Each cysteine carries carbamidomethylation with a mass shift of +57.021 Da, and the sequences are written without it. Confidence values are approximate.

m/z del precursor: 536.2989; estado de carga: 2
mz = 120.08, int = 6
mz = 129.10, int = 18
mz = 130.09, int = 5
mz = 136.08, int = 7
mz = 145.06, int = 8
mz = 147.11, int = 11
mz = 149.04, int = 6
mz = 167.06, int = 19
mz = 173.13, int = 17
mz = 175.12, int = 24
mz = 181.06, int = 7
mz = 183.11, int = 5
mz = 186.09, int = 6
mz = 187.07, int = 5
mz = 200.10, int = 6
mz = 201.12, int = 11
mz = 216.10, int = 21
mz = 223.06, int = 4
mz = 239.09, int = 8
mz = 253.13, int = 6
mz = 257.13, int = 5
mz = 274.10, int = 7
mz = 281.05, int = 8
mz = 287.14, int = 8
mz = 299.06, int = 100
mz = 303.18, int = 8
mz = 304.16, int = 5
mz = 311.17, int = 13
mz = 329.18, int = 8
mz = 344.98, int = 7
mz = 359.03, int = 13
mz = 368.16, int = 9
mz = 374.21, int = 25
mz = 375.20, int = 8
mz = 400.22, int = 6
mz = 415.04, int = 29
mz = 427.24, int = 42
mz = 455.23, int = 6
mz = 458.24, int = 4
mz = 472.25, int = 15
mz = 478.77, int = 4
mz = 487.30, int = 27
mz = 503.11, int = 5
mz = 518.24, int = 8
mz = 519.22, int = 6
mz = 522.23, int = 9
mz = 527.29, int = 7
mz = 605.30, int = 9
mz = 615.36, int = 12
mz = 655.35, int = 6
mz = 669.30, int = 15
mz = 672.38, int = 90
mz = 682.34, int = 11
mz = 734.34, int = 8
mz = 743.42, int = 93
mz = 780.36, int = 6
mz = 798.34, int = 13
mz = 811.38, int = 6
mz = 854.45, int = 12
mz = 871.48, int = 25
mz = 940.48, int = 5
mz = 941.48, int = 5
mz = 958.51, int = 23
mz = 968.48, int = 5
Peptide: LSQAGQLAQR
How sure: very high, 99%
Runners-up: none close
Modified residues: none
Formula: C44H78N16O15
Error: -0.0 ppm
Intensity explained: 50%
Backbone bonds with an ion: 9 of 9
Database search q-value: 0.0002
Neutral mass: 1070.583 Da
What each peak is:
175.12	y1
303.18	y2
374.21	y3
487.30	y4
615.36	y5
672.38	y6
743.42	y7
871.48	y8
958.51	y9
201.12	b2
329.18	b3
400.22	b4
655.35	y6-NH3
854.45	y8-NH3
941.48	y9-NH3
183.11	b2-H2O
311.17	b3-H2O
173.13	a2
527.29	precursor-H2O^2
186.09	int GQ
200.10	int QA
216.10	int SQ
257.13	int QAG
287.14	int SQA
Probable second peptide in the scan: SGEEFM[+15.9949]AER [z=2] - b2 145.06, b3 274.10, y2 304.16, y3 375.20, y4 522.23, y5 669.30, y6 798.34

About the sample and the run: Enzyme: trypsin. Fragmented using HCD.